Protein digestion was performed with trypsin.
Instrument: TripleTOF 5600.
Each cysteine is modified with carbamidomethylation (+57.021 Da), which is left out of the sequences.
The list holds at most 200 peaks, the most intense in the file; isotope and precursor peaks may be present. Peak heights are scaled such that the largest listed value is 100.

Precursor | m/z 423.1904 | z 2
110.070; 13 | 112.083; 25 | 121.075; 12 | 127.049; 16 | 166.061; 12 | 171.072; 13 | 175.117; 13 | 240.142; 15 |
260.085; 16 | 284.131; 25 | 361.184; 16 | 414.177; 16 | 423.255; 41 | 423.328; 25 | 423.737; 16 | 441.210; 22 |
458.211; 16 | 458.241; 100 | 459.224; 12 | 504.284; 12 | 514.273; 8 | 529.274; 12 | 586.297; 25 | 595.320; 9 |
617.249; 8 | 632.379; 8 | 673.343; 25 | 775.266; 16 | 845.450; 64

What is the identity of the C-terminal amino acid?
Arginine [R].

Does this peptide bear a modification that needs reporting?
None to report.

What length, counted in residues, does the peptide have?
Peptide length = 9 residues.

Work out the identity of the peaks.
y(1) +R at 175.117, y(3) +GE at 361.184, y(4) +P at 458.241, y(5) +A at 529.274, y(6) +G at 586.297, b(3) +GDS at 260.085, y(4)-NH3 at 441.210

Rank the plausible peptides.
1. GDSGAPGER, probability 99%